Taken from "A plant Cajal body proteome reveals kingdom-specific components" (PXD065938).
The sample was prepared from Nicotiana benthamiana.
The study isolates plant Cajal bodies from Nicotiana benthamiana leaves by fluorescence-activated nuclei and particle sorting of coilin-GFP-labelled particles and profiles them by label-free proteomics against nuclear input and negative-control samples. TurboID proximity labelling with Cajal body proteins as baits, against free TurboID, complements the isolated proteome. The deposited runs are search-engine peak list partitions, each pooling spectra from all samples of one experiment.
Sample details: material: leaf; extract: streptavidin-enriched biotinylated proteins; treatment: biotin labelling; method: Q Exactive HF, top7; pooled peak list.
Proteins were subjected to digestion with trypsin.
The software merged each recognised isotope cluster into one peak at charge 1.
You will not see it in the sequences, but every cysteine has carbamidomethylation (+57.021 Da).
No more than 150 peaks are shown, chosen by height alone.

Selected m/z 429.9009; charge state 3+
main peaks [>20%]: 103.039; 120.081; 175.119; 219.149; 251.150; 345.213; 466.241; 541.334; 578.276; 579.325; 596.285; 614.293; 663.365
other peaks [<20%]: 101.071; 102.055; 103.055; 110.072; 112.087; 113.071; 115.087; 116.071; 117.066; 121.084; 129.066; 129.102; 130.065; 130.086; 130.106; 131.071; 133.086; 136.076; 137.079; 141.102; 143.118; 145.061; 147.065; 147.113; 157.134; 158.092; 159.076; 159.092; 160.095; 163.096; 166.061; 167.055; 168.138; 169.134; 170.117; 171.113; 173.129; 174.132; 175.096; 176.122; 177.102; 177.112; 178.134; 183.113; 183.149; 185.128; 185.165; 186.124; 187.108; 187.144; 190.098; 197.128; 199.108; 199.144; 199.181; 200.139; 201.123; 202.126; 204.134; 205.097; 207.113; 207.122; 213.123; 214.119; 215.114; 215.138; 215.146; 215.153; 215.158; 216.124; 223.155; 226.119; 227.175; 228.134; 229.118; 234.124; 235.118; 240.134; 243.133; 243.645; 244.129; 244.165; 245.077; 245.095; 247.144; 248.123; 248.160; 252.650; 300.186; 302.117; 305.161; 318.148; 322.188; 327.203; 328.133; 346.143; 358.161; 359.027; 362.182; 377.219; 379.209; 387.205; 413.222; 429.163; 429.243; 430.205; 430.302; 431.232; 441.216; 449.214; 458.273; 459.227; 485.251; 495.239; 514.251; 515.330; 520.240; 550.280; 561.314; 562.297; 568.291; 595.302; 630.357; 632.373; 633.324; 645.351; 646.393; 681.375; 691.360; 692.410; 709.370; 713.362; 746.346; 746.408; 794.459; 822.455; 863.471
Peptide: IHPM[+15.9949]TIISGFR
How sure: confident
Mods: oxidation on M4
Chemical formula: C58H94N16O15S
Bonds covered: 8 of 10
Observed mass: 1286.681 Da
Fragment assignments:
110.072  imm. H
112.087  imm. R-NH3
117.066  internal SG-CO
120.081  imm. F
121.084  imm. F 13C
145.061  internal SG
158.092  y1-NH3+
173.129  internal IS-CO
174.132  internal IS-CO 13C
175.119  y1+
176.122  y1+ 13C
177.102  internal GF-CO
183.113  internal IS-H2O
187.144  internal TI-CO
197.128  internal TI-H2O
199.181  internal II-CO
201.123  internal IS
202.126  internal IS 13C
205.097  internal GF
207.122  internal HP-CO
215.138  internal TI
223.155  a2+
227.175  internal II
235.118  internal HP
245.095  internal PM[+15.9949]
248.123  b4++
251.150  b2+
305.161  y2-NH3+
322.188  y2+
328.133  internal PM[+15.9949]T-H2O
346.143  internal PM[+15.9949]T
362.182  y3-NH3+
379.209  y3+
449.214  y4-NH3+
459.227  internal PM[+15.9949]TI
466.241  y4+
495.239  b4+
561.314  y5-H2O+
562.297  y5-NH3+
568.291  a5+
578.276  b5-H2O+
579.325  y5+
596.285  b5+
681.375  a6+
691.360  b6-H2O+
692.410  y6+
709.370  b6+
794.459  a7+
822.455  b7+